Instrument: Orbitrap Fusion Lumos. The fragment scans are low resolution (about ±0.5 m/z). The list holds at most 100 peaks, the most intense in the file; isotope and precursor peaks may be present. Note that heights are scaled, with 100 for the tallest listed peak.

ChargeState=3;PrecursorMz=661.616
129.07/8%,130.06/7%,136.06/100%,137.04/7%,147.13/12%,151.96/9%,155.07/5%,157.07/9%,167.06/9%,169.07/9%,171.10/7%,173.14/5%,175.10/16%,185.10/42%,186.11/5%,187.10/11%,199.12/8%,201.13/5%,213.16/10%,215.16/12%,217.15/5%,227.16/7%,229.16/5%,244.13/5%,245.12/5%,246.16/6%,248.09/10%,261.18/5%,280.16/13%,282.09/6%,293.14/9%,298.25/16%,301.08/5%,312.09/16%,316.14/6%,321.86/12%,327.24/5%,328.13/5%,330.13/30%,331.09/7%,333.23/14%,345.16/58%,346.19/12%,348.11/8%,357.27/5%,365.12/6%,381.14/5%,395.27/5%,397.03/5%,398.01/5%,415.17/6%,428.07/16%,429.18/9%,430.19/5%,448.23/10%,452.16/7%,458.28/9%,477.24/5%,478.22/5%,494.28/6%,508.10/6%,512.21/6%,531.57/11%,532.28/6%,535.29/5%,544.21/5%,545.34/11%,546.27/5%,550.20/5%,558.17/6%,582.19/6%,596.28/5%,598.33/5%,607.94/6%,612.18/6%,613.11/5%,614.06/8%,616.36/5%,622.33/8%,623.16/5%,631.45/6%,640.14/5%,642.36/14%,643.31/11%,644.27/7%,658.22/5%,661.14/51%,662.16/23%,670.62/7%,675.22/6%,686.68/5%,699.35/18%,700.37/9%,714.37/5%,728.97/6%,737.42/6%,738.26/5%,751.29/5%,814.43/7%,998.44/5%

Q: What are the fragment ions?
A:
  345.16 y3
  699.35 y7
  312.09 b3
  642.36 y6
  321.86 y6++
  215.16 b2
  147.13 y1
  545.34 y5
  187.10 a2
  248.09 y2
  458.28 y4
  700.37 y7 13C
  129.07 y1-H2O
  622.33 b12-H3PO4++
  814.43 y8
  494.28 b5-H2O
  512.21 b5
  381.14 b4-H2O
  546.27 y5 13C
  998.44 y10-H3PO4

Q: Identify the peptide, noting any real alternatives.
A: VDPSLMEDS[Phospho]DDGPSLPTK (0.90) / VDPS[Phospho]LMEDSDDGPSLPTK (0.05)
The site of the modification is ambiguous.